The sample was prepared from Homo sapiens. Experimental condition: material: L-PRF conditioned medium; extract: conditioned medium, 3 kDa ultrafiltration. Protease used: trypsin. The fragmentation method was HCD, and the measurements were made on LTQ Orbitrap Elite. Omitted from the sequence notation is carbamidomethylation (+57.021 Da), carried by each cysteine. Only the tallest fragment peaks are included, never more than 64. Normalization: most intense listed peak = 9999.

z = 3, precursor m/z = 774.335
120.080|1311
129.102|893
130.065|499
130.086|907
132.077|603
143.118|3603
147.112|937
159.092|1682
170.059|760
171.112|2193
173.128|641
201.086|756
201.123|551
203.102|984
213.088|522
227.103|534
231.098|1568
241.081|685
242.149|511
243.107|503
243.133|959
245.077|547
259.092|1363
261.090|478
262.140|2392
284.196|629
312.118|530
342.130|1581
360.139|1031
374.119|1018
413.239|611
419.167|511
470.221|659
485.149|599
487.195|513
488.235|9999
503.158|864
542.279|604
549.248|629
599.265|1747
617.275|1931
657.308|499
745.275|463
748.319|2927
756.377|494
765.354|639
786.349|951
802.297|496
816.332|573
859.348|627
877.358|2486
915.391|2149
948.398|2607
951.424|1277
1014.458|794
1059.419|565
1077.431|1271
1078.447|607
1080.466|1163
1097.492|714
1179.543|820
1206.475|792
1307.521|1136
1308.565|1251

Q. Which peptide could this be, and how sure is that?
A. AVLEEDEEVTEEAEMEPEDK, secure

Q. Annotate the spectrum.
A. y1 147.112 | y2 262.140 | y4 488.235 | y5 617.275 | y6 748.319 | y7 877.358 | y8 948.398 | y9 1077.431 | y10 1206.475 | y11 1307.521 | b2 171.112 | b3 284.196 | b4 413.239 | b5 542.279 | b6 657.308 | b7 786.349 | b8 915.391 | b9 1014.458 | y1-H2O 129.102 | y1-NH3 130.086 | y4-H2O 470.221 | y5-H2O 599.265 | y7-H2O 859.348 | y9-H2O 1059.419 | b10-H2O 1097.492 | a2 143.118 | int. VT-CO 173.128 | int. EA 201.086 | int. VT 201.123 | int. TE-CO 203.102 | int. TE-H2O 213.088 | int. EP 227.103 | int. TE 231.098 | int. EE-H2O 241.081 | int. LE 243.133 | int. ED 245.077 | int. EE 259.092 | int. EM 261.090 | int. PED 342.130 | int. TEE 360.139 | int. EED 374.119 | int. EEDE 503.158

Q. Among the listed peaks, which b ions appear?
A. b2, b3, b4, b5, b6, b7, b8 and b9.

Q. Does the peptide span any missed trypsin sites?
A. Zero missed sites.

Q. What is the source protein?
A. Tubulin beta-1 chain (TUBB1, Q9H4B7), residues 430 to 449.

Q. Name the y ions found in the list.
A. y1, y2, y4, y5, y6, y7, y8, y9, y10 and y11.